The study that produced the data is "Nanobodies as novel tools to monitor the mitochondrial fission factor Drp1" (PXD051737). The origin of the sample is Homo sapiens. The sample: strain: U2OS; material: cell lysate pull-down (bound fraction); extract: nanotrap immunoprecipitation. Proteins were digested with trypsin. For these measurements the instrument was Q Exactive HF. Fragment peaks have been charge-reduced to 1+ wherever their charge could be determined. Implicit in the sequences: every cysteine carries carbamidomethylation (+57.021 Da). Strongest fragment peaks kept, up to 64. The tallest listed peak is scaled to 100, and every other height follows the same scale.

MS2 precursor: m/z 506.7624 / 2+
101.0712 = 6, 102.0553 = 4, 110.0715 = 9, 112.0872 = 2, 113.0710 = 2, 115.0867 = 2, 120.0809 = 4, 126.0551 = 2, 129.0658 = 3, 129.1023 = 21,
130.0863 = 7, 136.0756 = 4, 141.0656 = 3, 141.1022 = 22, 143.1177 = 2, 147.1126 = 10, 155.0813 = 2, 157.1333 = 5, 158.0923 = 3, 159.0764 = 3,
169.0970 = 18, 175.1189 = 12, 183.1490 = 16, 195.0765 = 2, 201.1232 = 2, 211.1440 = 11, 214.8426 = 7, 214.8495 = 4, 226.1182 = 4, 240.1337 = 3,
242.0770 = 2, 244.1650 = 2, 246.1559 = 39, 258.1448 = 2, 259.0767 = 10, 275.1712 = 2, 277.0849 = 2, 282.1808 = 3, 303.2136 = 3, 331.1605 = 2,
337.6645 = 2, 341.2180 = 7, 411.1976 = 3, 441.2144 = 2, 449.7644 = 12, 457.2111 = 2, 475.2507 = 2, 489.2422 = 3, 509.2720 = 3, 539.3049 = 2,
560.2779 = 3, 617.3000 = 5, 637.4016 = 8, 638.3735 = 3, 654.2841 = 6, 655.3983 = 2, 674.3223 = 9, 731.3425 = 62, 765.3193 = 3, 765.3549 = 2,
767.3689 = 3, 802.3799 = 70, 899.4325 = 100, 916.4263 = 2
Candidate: LPAGGGAQDAR (0.99)
Mods: none
Chemical formula: C41H69N15O15
Theoretical neutral mass: 1011.5098 Da
From protein: Unconventional myosin-XVIIIb (MYO18B, Q8IUG5)
Location: 1023-1033
Precursor neutral mass: 1011.510 Da
Marked peaks: {"Imm-Q": 101.0712, "Imm-R-NH3": 112.0872, "int AG": 129.0658, "int PA-CO": 141.1022, "y1-NH3": 158.0923, "int PA": 169.0970, "y1": 175.1189, "a2": 183.1490, "b2": 211.1440, "int PAG": 226.1182, "y2": 246.1559, "b3": 282.1808, "y7^2": 337.6645, "int PAGGGA": 411.1976, "y10-H2O^2": 441.2144, "y4": 489.2422, "y5": 560.2779, "y6": 617.3000, "y7": 674.3223, "y8": 731.3425, "b9": 767.3689, "y9": 802.3799, "y10": 899.4325}